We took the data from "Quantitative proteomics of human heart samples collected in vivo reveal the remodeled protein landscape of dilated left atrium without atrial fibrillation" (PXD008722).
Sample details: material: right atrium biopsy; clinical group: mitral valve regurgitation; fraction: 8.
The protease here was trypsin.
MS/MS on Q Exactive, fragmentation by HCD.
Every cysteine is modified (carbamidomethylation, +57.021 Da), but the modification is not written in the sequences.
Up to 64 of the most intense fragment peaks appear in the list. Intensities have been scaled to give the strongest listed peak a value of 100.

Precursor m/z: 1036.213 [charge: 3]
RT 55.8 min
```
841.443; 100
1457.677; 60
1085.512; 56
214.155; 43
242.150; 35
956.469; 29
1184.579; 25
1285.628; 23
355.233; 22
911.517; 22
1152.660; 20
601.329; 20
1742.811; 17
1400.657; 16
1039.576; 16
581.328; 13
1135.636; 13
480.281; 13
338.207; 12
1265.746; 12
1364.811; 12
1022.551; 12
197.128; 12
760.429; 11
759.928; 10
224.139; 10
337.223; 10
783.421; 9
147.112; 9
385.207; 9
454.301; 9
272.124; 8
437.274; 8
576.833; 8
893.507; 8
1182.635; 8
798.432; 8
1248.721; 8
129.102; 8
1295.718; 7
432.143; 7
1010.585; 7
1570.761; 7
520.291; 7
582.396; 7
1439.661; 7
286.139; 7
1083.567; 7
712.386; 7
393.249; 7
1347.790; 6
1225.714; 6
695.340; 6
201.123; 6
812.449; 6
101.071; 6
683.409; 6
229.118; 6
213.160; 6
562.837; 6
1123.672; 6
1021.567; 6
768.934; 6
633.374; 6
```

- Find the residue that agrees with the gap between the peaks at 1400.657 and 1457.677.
  The spacing of 57.020 matches glycine (G), whose residue mass is 57.021.

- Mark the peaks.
  841.443 y7
1457.677 y13
1085.512 y9
214.155 a2
242.150 b2
956.469 y8
1184.579 y10
1285.628 y11
355.233 b3
911.517 b8
1152.660 b10
1742.811 y16
1400.657 y12
1039.576 b9
581.328 y5
1135.636 b10-NH3
480.281 y4
338.207 b3-NH3
1265.746 b11
1364.811 b12
1022.551 b9-NH3
197.128 y3²⁺
760.429 b14-H2O²⁺ M+1
759.928 b14-H2O²⁺
224.139 b2-H2O
337.223 b3-H2O
783.421 b7
147.112 y1
385.207 internal-LVGD
454.301 b4
272.124 internal-VGD
437.274 b4-NH3
576.833 b10²⁺
893.507 b8-H2O
1248.721 b11-NH3
129.102 y1-H2O
1570.761 y14
520.291 b9²⁺
1439.661 y13-H2O
286.139 internal-GDI
712.386 b6
393.249 y3
1347.790 b12-NH3
695.340 internal-PYTSFV
201.123 internal-TV
101.071 a1
229.118 internal-VE
213.160 internal-IV
1021.567 b9-H2O
768.934 b14²⁺
633.374 b11²⁺

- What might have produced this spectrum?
  QIIVEEAKQILVGDIGDTVEDPYTSFVK
Probability correct: 99%

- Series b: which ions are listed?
  b2, b3, b4, b6, b7, b8, b9, b10, b11, b12 and b14.

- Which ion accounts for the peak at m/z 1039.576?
  mz=1039.576; ion=b9; description=the first 9 residues (QIIVEEAKQ), charge 1+

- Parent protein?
  Cofilin-2 (CFL2, Q9Y281), residues 46 to 73.